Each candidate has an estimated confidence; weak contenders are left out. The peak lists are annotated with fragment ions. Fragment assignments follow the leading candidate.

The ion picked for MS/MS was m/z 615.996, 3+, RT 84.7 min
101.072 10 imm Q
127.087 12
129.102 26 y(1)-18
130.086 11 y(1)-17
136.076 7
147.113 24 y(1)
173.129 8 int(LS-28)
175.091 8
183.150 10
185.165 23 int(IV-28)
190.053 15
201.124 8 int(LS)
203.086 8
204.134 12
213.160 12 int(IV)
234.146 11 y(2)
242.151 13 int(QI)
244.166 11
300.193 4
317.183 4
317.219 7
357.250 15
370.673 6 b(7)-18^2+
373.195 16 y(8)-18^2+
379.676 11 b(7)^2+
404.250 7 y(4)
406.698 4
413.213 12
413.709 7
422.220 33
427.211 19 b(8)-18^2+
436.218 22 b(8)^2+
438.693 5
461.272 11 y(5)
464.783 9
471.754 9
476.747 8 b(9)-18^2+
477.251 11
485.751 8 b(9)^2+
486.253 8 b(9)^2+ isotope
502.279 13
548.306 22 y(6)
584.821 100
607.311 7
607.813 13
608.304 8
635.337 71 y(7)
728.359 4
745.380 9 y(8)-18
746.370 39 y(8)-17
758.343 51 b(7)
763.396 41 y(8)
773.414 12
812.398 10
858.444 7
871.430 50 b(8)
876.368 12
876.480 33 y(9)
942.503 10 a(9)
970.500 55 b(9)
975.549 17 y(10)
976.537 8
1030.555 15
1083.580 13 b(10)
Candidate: GTGREQ[Deamidated]QIVIQSSGGLSK (55%); alternatively GTGREQQ[Deamidated]IVIQSSGGLSK (45%)
The doubt is over which residue is modified.
Taxon: Homo sapiens | Precursor neutral mass: 1844.966 Da

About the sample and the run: Source organism: Homo sapiens. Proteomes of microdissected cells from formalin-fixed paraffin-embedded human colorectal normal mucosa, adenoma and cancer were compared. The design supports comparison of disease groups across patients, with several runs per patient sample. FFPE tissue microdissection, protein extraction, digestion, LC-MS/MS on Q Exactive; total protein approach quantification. Recorded for this sample: material: colorectal tissue, microdissected cells (FFPE); clinical group: cancer. The peptides come from proteins digested with trypsin. Tandem mass spectra were obtained by HCD.